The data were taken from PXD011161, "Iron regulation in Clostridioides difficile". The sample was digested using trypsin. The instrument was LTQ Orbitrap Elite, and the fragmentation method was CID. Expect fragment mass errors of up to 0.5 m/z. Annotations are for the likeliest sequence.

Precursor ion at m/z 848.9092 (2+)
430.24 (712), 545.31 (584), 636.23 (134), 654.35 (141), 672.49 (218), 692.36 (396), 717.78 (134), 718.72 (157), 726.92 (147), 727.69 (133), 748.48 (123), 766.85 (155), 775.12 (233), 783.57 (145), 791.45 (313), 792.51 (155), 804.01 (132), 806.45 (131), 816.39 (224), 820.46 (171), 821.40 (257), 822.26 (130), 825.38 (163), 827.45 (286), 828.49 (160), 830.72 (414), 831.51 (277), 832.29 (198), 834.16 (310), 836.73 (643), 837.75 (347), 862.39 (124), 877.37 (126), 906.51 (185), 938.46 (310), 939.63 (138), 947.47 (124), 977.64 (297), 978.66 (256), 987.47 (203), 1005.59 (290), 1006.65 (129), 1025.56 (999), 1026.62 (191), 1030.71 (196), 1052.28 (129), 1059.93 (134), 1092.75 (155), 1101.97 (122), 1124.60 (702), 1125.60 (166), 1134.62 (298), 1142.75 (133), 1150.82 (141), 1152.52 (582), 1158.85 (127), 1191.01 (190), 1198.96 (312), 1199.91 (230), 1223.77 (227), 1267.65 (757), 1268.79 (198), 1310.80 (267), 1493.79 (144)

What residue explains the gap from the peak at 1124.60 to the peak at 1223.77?
A residue mass of 99.07, that of valine (V), matches the observed gap of 99.17.

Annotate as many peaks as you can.
mz,ion
430.24,y4
545.31,y5 +D
692.36,y6 +F
791.45,y7 +V
938.46,y8 +M[+15.9949]
1025.56,y9 +S
1124.60,y10 +V
1223.77,y11 +V
1310.80,y12 +S
820.46,y15²⁺ +DTL
672.49,b7
906.51,b9 +SM[+15.9949]
1005.59,b10 +V
1152.52,b11 +F
1267.65,b12 +D
1493.79,b14 +PE
654.35,b7-H2O
987.47,b10-H2O
1134.62,b11-H2O
792.51,y7 isotope
939.63,y8 isotope
1006.65,b10 isotope
1026.62,y9 isotope
1125.60,y10 isotope
1268.79,b12 isotope

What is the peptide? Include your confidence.
GDTLSVVSM[+15.9949]VFDPEGK (99%)

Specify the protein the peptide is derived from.
Flagellar M-ring protein (fliF, A0A9P3U153), residues 397 to 412.

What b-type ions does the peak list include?
b7, b9, b10, b11, b12 and b14.

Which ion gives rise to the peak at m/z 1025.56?
Peak at m/z 1025.56, assigned y9: the last 9 residues (SMVFDPEGK), charge 1+.